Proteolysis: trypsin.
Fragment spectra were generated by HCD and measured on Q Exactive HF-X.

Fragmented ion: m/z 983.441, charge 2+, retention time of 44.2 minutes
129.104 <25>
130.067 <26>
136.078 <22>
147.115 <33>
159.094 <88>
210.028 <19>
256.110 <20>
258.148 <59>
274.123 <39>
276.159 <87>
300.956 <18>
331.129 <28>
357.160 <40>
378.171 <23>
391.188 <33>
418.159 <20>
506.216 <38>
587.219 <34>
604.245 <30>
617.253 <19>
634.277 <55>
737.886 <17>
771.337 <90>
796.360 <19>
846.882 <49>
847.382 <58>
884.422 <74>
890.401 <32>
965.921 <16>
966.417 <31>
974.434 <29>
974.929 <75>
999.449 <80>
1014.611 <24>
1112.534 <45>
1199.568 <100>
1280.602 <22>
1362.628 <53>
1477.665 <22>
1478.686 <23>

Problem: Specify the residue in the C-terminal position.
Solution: Lysine, K.

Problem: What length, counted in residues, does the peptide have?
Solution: It has 16 residues.

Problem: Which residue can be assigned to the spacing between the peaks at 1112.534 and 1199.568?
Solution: The spacing of 87.034 matches serine (S), whose residue mass is 87.032.

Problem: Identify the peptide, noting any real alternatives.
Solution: WSTNDYSLDLHQDDEK
Confidence in the match: confident

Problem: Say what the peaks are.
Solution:
| m/z | ion |
|---|---|
| 129.10 | y1-H2O |
| 136.08 | Y immonium |
| 147.12 | y1 |
| 159.09 | W immonium |
| 256.11 | b2-H2O |
| 258.15 | y2-H2O |
| 274.12 | b2 |
| 276.16 | y2 |
| 331.13 | int. TND |
| 357.16 | b3-H2O |
| 391.19 | y3 |
| 418.16 | int. STND |
| 506.22 | y4 |
| 587.22 | b5-NH3 |
| 604.25 | b5 |
| 617.25 | y5-NH3 |
| 634.28 | y5 |
| 771.34 | y6 |
| 796.36 | y13²⁺ |
| 846.88 | y14²⁺ |
| 847.38 | y14²⁺ iso1 |
| 884.42 | y7 |
| 890.40 | y15²⁺ |
| 974.43 | precursor-H2O²⁺ |
| 974.93 | precursor-NH3²⁺ |
| 999.45 | y8 |
| 1112.53 | y9 |
| 1199.57 | y10 |
| 1362.63 | y11 |
| 1477.67 | y12 |

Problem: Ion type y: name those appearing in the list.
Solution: y1, y2, y3, y4, y5, y6, y7, y8, y9, y10, y11, y12, y13, y14 and y15.